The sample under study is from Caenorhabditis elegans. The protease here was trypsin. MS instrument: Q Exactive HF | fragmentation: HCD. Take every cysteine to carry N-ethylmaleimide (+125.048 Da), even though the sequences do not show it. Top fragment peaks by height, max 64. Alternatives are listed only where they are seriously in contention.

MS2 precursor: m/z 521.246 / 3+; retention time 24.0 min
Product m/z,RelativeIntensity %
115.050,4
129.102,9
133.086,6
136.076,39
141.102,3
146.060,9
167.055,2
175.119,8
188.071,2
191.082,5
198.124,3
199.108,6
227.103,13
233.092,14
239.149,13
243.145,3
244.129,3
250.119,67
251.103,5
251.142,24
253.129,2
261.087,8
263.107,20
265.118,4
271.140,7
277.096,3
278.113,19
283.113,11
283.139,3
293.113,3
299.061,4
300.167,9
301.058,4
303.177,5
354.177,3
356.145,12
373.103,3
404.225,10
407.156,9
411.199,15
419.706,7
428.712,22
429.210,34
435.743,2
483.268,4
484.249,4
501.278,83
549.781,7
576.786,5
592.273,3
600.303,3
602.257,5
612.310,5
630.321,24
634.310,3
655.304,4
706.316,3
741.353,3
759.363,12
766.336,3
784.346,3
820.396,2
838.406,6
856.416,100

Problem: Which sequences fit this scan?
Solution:
1) NYEGK(+114.04)PEEPTQR (high)

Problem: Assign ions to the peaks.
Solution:
175.119 y1+
303.177 y2+
404.225 y3+
501.278 y4+
251.142 y4++
630.321 y5+
759.363 y6+
856.416 y7+
428.712 y7++
549.781 y8++
278.113 b2+
407.156 b3+
706.316 b5+
483.268 y4-H2O+
484.249 y4-NH3+
612.310 y5-H2O+
741.353 y6-H2O+
838.406 y7-H2O+
419.706 y7-H2O++
261.087 b2-NH3+
250.119 a2+
199.108 internal-PT
227.103 internal-PE
265.118 internal-YE-CO
293.113 internal-YE
300.167 internal-GK(+114.04)
356.145 internal-PEE
411.199 internal-EGK(+114.04)-H2O
429.210 internal-EGK(+114.04)
592.273 internal-YEGK(+114.04)
136.076 immonium Y